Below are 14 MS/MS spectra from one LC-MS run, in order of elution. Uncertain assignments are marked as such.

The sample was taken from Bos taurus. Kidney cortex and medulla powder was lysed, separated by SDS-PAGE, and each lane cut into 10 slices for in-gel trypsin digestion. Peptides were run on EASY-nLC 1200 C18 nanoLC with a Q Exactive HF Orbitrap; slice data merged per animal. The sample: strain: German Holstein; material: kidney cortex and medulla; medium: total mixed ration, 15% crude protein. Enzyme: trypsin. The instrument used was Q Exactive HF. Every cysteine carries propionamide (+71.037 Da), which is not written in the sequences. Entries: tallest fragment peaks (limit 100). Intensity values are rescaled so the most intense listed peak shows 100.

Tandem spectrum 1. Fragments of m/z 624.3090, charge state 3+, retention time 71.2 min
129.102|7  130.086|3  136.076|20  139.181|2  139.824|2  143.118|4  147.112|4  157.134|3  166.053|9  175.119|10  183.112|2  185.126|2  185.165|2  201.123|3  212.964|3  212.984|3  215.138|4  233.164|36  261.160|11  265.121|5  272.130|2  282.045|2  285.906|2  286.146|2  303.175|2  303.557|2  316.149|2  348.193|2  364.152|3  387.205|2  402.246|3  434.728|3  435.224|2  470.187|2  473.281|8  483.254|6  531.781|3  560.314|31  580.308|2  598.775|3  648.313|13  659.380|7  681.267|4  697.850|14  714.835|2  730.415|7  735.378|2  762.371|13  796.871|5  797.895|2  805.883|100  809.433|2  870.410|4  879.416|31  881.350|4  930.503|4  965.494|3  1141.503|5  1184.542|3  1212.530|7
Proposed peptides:
1. IFSEVVEDAEAVSAVQR and a sodium ion in place of a proton (+21.982 Da), position not fixed by the fragments - good
Protein match: L-serine deaminase (SDSL, A5PKH5)
Location: 247-263
Measured neutral mass: 1869.905 Da
Annotation:
y1: 175.119
y2: 303.175
y3: 402.246
y4: 473.281
y5: 560.314
y6: 659.380
y7: 730.415
y9: 930.503
y11++: 598.775
y12++: 648.313
y13++: 697.850
y14++: 762.371
y15++: 805.883
y16++: 879.416
b2: 261.160
b3: 348.193
b10: 1141.503
b11: 1212.530
y2-NH3: 286.146
y15-H2O++: 796.871
y16-H2O++: 870.410
a2: 233.164
a11: 1184.542
int. SEV: 316.149
int. FSE: 364.152

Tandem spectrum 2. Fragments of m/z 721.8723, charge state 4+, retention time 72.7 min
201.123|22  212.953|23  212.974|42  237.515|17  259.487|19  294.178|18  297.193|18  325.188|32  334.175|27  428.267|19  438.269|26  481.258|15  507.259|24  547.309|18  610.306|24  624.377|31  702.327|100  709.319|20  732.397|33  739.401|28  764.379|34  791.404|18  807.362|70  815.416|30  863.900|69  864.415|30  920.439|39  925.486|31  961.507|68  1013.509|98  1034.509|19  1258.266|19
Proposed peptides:
1. RVATPVDWKN[Deamidated]GDSVMVLPTIPEEEAK as its M+2 isotope - good
Chemical formula: C127H204N32O42S
Intensity explained: 35%
Protein match: Peroxiredoxin-6 (PRDX6, O77834)
Location: 174-199
Measured neutral mass: 2883.460 Da (M+2 peak)
Annotation:
y6: 702.327
y7: 815.416
y9: 1013.509
y9++: 507.259
b4: 428.267
b6: 624.377
b7: 739.401
b8: 925.486
y2-NH3: 201.123

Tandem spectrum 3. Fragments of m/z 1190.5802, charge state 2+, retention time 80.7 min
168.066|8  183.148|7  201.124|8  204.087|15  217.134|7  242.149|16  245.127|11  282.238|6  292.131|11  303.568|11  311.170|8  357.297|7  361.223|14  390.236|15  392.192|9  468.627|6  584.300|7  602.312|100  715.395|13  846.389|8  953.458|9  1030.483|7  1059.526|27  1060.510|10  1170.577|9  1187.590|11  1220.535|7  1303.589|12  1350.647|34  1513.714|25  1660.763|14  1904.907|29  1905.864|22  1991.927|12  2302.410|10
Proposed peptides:
1. LAGFSPFFYYQSQELPN[Deamidated]GSVK - firm
Chemical formula: C113H158N24O33
Intensity explained: 64%
Protein match: Na(+)/H(+) exchange regulatory cofactor NHE-RF3 (PDZK1, Q3T0X8)
Location: 329-349
Measured neutral mass: 2379.146 Da
Annotation:
y4: 390.236
y6: 602.312
y7: 715.395
y10: 1059.526
y11: 1187.590
y12: 1350.647
y13: 1513.714
y14: 1660.763
y16: 1904.907
y17: 1991.927
b3: 242.149
b9: 1030.483
y6-H2O: 584.300
int. PF-CO: 217.134
int. PF: 245.127
int. PFF: 392.192

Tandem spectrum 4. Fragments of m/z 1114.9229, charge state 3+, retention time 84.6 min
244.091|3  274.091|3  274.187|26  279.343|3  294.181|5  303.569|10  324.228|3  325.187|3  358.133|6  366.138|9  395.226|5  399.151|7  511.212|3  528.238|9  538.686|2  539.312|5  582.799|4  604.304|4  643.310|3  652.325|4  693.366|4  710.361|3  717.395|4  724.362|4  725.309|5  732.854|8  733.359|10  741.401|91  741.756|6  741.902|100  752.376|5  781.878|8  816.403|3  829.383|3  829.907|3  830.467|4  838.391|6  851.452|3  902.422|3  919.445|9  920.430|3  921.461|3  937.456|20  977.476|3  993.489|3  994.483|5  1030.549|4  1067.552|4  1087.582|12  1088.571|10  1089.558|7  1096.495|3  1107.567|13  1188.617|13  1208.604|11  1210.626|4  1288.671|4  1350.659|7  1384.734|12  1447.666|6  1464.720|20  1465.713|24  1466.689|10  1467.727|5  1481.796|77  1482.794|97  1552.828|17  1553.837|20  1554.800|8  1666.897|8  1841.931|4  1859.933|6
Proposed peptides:
1. DGPEPTQLVGLGADNPLLAPPVTGAELLSQDVR as its M+3 isotope - good
2. DGPEPTQLVGLGADN[Deamidated]PLLAPPVTGAELLSQDVR as its M+2 isotope - speculative
A deamidated peptide is hard to tell from a heavier isotope of the unmodified one.
Chemical formula: C146H239N39O50
Intensity explained: 72%
Protein match: Protein transport protein sec16 (SEC16A, F1N6K7)
Location: 1894-1926
Measured neutral mass: 3341.747 Da (M+3 peak)
Annotation, assuming the first:
y2: 274.187
y5: 604.304
y6: 717.395
y7: 830.467
y9: 1030.549
y10: 1087.582
y11: 1188.617
y13: 1384.734
y14: 1481.796
y14++: 741.401
y15: 1552.828
y21++: 1088.571
b4: 399.151
b7: 725.309
b8: 838.391
b9: 937.456
b10: 994.483
b11: 1107.567
b14: 1350.659
b9-H2O: 919.445
b9-NH3: 920.430
b11-H2O: 1089.558
b15-NH3: 1447.666
b19-NH3: 1841.931
int. QD: 244.091
int. PPV: 294.181
int. PLL: 324.228
int. NPL: 325.187
int. GADN: 358.133
int. PPVT: 395.226
y14++ iso1: 741.902
y14 iso1: 1482.794
y15 iso1: 1553.837

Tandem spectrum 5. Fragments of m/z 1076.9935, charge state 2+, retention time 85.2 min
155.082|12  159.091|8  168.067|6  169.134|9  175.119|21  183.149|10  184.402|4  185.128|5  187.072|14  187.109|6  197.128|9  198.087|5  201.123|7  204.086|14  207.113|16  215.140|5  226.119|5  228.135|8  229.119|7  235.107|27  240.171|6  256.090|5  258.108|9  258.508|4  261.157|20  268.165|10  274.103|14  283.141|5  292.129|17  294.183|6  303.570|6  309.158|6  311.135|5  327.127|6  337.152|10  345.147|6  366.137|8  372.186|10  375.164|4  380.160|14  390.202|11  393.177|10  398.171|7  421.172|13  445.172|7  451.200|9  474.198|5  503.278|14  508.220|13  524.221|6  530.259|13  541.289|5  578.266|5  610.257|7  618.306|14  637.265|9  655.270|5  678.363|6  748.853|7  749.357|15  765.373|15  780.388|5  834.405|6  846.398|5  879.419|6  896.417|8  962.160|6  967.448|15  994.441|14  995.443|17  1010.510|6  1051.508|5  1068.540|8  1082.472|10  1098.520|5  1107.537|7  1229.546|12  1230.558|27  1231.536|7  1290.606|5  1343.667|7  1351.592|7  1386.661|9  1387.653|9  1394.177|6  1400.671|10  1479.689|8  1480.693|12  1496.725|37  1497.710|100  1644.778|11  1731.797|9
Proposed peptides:
1. YAGESFPGIFDAMFDIENK as its M+2 isotope - firm
Chemical formula: C99H139N21O31S
Intensity explained: 42%
Protein match: N-acetylated-alpha-linked acidic dipeptidase 2 (NAALAD2, A0AAA9TAD7)
Location: 690-708
Measured neutral mass: 2151.972 Da (M+2 peak)
Annotation:
y2: 261.157
y3: 390.202
y4: 503.278
y5: 618.306
y6: 765.373
y7: 896.417
y8: 967.448
y9: 1082.472
y10: 1229.546
y13: 1496.725
y13++: 748.853
y18++: 994.441
b2: 235.107
b3: 292.129
b4: 421.172
b6: 655.270
y3-H2O: 372.186
y13-NH3: 1479.689
b6-H2O: 637.265
b10-H2O: 1051.508
a2: 207.113
a4: 393.177
int. GES-H2O: 256.090
int. AGE: 258.108
int. PGI: 268.165
int. GES: 274.103
int. PGIFD: 530.259
y13++ iso1: 749.357
y10 iso1: 1230.558
y13-NH3 iso1: 1480.693

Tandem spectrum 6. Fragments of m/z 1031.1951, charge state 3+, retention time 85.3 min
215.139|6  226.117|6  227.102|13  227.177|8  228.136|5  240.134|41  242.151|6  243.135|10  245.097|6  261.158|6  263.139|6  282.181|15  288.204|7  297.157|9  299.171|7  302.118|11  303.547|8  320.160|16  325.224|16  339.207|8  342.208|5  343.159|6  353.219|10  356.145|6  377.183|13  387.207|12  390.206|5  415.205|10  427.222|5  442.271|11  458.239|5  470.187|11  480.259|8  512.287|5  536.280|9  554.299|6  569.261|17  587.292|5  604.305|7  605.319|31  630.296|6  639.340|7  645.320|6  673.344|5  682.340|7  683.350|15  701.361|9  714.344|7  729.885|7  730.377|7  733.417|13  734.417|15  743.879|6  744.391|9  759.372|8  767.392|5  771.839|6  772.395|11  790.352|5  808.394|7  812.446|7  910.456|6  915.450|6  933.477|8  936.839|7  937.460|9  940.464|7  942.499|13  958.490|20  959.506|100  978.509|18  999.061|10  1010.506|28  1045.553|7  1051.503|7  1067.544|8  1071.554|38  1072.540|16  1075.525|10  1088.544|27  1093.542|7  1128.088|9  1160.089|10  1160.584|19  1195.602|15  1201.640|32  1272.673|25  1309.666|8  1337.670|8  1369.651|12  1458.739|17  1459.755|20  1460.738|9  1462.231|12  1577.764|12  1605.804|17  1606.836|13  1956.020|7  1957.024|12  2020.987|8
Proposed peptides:
1. APALGGSFAGLEPM[Oxidation]GLFWALEPEKPFWR as its M+1 isotope - good
Chemical formula: C148H212N34O37S
Intensity explained: 60%
Measured neutral mass: 3090.563 Da (M+1 peak)
Annotation:
y4: 605.319
y5: 733.417
y7: 959.506
y7++: 480.259
y8: 1088.544
y9: 1201.640
y10: 1272.673
y11: 1458.739
y11++: 729.885
y12: 1605.804
y16++: 1010.506
y19++: 1160.089
y20++: 1195.602
y24++: 1369.651
b3: 240.134
b4: 353.219
b7: 554.299
b8: 701.361
b9: 772.395
b11: 942.499
b12: 1071.554
y16-CH4SO: 1956.020
y16-CH4SO++: 978.509
y19-CH4SO++: 1128.088
y24-CH4SO++: 1337.670
b7-H2O: 536.280
b8-H2O: 683.350
a4: 325.224
int. LE-CO: 215.139
int. EP: 227.102
int. LGG: 228.136
int. ALG: 242.151
int. LE: 243.135
int. PM[Oxidation]: 245.097
int. LF: 261.158
int. PAL: 282.181
int. ALGG: 299.171
int. PM[Oxidation]G: 302.118
int. EPE: 356.145
y5 iso1: 734.417
y19++ iso1: 1160.584
y11 iso1: 1459.755
y16-CH4SO iso1: 1957.024

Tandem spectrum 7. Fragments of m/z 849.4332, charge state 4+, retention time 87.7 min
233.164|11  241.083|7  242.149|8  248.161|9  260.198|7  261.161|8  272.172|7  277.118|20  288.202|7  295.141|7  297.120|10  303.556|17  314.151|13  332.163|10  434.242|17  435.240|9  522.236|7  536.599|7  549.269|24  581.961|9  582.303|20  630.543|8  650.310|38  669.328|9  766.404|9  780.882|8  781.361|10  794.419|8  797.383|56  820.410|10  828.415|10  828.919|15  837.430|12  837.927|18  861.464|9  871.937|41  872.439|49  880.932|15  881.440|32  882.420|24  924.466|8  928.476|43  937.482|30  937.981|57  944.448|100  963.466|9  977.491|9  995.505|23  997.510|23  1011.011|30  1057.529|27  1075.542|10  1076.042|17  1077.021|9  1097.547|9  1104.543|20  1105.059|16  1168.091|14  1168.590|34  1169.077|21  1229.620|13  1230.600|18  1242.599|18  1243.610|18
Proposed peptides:
1. MTVIHGGADIPHPFSISLFEGQLFFTDWTK as its M+3 isotope - firm
Chemical formula: C160H231N37O43S
Intensity explained: 76%
Protein match: Low-density lipoprotein receptor-related protein 2 (LRP2, F1N6H1)
Location: 593-622
Measured neutral mass: 3393.704 Da (M+3 peak)
Annotation:
y2: 248.161
y3: 434.242
y4: 549.269
y5: 650.310
y6: 797.383
y7: 944.448
y8: 1057.529
y10: 1242.599
b3: 332.163
b5: 582.303
b9: 882.420
b10: 995.505
b12: 1229.620
b15++: 780.882
b16++: 837.430
b17++: 880.932
b18++: 937.482
b19++: 1011.011
b20++: 1075.542
b22++: 1168.091
y9-NH3: 1168.590
b3-H2O: 314.151
b10-H2O: 977.491
b16-H2O++: 828.415
b17-H2O++: 871.937
b18-H2O++: 928.476
int. LF-CO: 233.164
int. QL: 242.149
int. LF: 261.161
int. FE: 277.118
int. FF: 295.141
b16-H2O++ iso1: 828.919
b16++ iso1: 837.927
b17-H2O++ iso1: 872.439
b17++ iso1: 881.440
b18++ iso1: 937.981
b20++ iso1: 1076.042
y10 iso1: 1243.610

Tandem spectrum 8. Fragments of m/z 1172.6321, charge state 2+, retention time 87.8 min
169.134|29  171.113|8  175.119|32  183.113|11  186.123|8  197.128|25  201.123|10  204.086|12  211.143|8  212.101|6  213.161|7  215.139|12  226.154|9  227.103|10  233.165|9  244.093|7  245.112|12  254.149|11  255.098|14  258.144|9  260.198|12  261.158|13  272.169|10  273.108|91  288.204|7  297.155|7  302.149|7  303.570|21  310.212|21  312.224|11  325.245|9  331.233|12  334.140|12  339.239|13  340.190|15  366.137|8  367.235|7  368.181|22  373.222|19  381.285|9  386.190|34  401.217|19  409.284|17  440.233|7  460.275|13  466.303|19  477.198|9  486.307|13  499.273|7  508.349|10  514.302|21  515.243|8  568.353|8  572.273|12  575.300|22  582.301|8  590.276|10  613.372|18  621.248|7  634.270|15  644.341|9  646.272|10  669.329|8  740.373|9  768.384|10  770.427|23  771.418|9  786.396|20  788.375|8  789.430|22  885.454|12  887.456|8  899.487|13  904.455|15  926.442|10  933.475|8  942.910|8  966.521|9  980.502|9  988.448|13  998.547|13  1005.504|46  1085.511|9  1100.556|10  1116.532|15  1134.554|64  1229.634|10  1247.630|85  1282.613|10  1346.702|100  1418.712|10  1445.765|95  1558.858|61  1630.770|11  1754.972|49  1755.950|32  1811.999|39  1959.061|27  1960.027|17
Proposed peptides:
1. E[Methyl]EIFGPVLVVLETDTLDEAIK - tentative
2. EE[Methyl]IFGPVLVVLETDTLDEAIK - tentative
The doubt is over which residue is modified.
Protein match: Methylmalonate-semialdehyde/malonate-semialdehyde dehydrogenase [acylating], mitochondrial (ALDH6A1, Q07536)
Location: 418-438
Measured neutral mass: 2343.250 Da
Annotation, assuming the first:
y2: 260.198
y3: 331.233
y4: 460.275
y5: 575.300
y7: 789.430
y8: 904.455
y9: 1005.504
y10: 1134.554
y11: 1247.630
y12: 1346.702
y13: 1445.765
y14: 1558.858
y16: 1754.972
y17: 1811.999
y18: 1959.061
b2: 273.108
b3: 386.190
b5: 590.276
b7: 786.396
b8: 899.487
b9: 998.547
y7-H2O: 771.418
y10-H2O: 1116.532
y11-H2O: 1229.634
b2-H2O: 255.098
b3-H2O: 368.181
b4-H2O: 515.243
b5-H2O: 572.273
b6-H2O: 669.329
b7-H2O: 768.384
a2: 245.112
int. PV-CO: 169.134
int. PV: 197.128
int. VL: 213.161
int. TL: 215.139
int. IF-CO: 233.165
int. GPV: 254.149
int. IF: 261.158
int. FGP: 302.149
int. PVL: 310.212
int. GPVL: 367.235
int. FGPV: 401.217
int. PVLVV: 508.349

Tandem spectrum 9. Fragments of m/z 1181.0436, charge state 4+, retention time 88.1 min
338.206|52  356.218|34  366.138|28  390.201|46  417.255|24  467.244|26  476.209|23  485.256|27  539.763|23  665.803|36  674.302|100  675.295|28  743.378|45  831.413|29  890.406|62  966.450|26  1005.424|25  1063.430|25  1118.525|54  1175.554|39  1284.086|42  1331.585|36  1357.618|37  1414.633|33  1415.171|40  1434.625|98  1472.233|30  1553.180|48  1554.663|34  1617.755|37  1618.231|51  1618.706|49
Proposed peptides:
1. ELLEFAQFGCYLEYDLFGTELFHYQFNPDIDM[Oxidation]PNDNKR as its M+2 isotope - good
Chemical formula: C216H304N50O66S2
Intensity explained: 50%
Protein match: N-acetyltaurine hydrolase (PTER, A6QLJ8)
Location: 240-277
Measured neutral mass: 4720.145 Da (M+2 peak)
Annotation:
y3: 417.255
y6: 743.378
y7: 890.406
y8: 1005.424
y9: 1118.525
y11++: 665.803
y21++: 1284.086
y22++: 1357.618
y25++: 1553.180
y26++: 1617.755
b3: 356.218
b4: 485.256
b7: 831.413
b3-H2O: 338.206
b4-H2O: 467.244
int. LEF: 390.201
int. EFAQ: 476.209

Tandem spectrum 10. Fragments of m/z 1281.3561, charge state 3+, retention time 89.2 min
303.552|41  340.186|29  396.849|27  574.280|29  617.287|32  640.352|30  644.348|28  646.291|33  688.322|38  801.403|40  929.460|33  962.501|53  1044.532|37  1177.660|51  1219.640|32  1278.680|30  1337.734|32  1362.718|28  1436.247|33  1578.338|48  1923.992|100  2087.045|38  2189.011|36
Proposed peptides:
1. FPELSLALVQAGAEILTYPSAFGSVTGPAHWEVLLR as its M+2 isotope - tentative
Measured neutral mass: 3841.046 Da (M+2 peak)
Annotation:
y11: 1278.680
y18: 1923.992
y18++: 962.501
y19: 2087.045
b5: 574.280
y26-H2O++: 1362.718
int. PEL: 340.186

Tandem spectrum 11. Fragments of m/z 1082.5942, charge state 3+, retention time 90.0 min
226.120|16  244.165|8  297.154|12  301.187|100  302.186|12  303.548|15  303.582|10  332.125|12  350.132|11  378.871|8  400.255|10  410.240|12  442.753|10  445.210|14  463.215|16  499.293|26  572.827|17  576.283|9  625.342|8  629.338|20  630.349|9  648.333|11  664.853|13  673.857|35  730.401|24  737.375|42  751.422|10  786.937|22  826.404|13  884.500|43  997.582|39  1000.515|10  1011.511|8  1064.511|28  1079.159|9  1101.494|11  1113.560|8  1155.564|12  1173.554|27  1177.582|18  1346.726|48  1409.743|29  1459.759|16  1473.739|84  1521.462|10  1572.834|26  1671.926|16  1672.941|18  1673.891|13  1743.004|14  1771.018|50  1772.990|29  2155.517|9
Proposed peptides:
1. RFPLDAAIIFSDILVVPQALGMEVTM[Oxidation]VPGK as its M+2 isotope - fair
2. RFPLDAAIIFSDILVVPQALGM[Oxidation]EVTMVPGK as its M+2 isotope - speculative
The doubt is over which residue is modified.
Protein match: Uroporphyrinogen decarboxylase (UROD, A0AAA9RWR1)
Location: 75-104
Measured neutral mass: 3244.761 Da (M+2 peak)
Annotation, assuming the first:
y3: 301.187
y4: 400.255
y6: 648.333
y10: 1064.511
y11: 1177.582
y14: 1473.739
y14++: 737.375
y15: 1572.834
b5: 629.338
b8: 884.500
b8++: 442.753
b9: 997.582
b9++: 499.293
b10++: 572.827
b12: 1346.726
b12++: 673.857
b13++: 730.401
b14++: 786.937
b15: 1671.926
b16: 1771.018
y10-CH4SO: 1000.515
y14-CH4SO: 1409.743
b12-H2O++: 664.853
int. PQ: 226.120
int. PQA: 297.154
int. FSD-H2O: 332.125
int. FSD: 350.132
int. PQAL: 410.240
int. TM[Oxidation]VP: 445.210
int. IFSD: 463.215
b15 iso1: 1672.941

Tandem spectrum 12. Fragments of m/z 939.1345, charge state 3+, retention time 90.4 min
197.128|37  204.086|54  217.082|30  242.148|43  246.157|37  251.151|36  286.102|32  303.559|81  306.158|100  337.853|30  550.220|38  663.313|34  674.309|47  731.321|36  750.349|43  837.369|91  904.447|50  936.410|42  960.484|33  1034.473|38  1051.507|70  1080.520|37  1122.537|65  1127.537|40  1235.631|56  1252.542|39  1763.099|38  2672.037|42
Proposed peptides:
1. TAQFDISVASEIM[Oxidation]AVLALTSSLEDMR as its M+1 isotope - good
Chemical formula: C120H200N30O43S2
Intensity explained: 43%
Protein match: C-1-tetrahydrofolate synthase, cytoplasmic (MTHFD1, A4FUD0)
Location: 558-583
Measured neutral mass: 2814.382 Da (M+1 peak)
Annotation:
y2: 306.158
y4: 550.220
y5: 663.313
y6: 750.349
y7: 837.369
y9: 1051.507
y10: 1122.537
y11: 1235.631
y9-NH3: 1034.473
int. SE: 217.082

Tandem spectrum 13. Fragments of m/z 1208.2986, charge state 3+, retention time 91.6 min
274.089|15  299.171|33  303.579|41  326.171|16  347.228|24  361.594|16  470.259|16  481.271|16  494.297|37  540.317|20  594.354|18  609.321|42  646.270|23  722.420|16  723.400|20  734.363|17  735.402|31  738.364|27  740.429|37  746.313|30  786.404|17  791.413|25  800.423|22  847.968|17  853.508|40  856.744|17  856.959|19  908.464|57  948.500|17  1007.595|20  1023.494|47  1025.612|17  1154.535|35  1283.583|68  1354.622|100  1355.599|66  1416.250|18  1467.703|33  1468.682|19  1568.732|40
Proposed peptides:
1. LGQLQSIITATSANAELVLETLAEMDGLEDFLSK as its M+2 isotope - good
2. LGQLQSIITATSAN[Deamidated]AELVLETLAEMDGLEDFLSK as its M+1 isotope - speculative
A deamidated peptide is hard to tell from a heavier isotope of the unmodified one.
Chemical formula: C158H262N38O56S
Intensity explained: 61%
Protein match: Inter-alpha-trypsin inhibitor heavy chain 2 (ITIH2, A0AAA9RW75)
Location: 611-644
Measured neutral mass: 3621.874 Da (M+2 peak)
Annotation, assuming the first:
y3: 347.228
y4: 494.297
y5: 609.321
y6: 738.364
y8: 908.464
y9: 1023.494
y10: 1154.535
y11: 1283.583
y12: 1354.622
y13: 1467.703
y13++: 734.363
y14: 1568.732
b3: 299.171
b5: 540.317
b7: 740.429
b8: 853.508
b10: 1025.612
b7-H2O: 722.420
b7-NH3: 723.400
b10-H2O: 1007.595

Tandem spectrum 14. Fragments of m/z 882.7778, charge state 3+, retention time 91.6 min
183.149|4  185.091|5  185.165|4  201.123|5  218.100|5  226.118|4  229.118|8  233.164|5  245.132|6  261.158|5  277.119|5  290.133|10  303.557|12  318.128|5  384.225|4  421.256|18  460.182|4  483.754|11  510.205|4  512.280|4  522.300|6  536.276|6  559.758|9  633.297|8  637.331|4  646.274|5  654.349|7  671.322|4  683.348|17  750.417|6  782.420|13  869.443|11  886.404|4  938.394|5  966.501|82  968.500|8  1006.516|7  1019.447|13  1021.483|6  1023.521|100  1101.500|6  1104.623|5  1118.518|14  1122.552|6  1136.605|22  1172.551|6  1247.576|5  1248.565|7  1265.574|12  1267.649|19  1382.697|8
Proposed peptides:
1. WMSESGIIDVFLMLGPSVFDVFR as its M+1 isotope - firm
Chemical formula: C124H185N27O33S2
Intensity explained: 71%
Protein match: Neutral alpha-glucosidase AB (GANAB, F1N6Y1)
Location: 377-399
Measured neutral mass: 2645.312 Da (M+1 peak)
Annotation:
y3: 421.256
y4: 536.276
y5: 683.348
y6: 782.420
y7: 869.443
y8: 966.501
y8++: 483.754
y9: 1023.521
y10: 1136.605
y11: 1267.649
b2: 318.128
b9: 1019.447
b10: 1118.518
b11: 1265.574
b8-H2O: 886.404
b11-H2O: 1247.576
a2: 290.133
int. PS: 185.091
int. ID-CO: 201.123
int. ID: 229.118
int. FL-CO: 233.164
int. LM: 245.132
int. FL: 261.158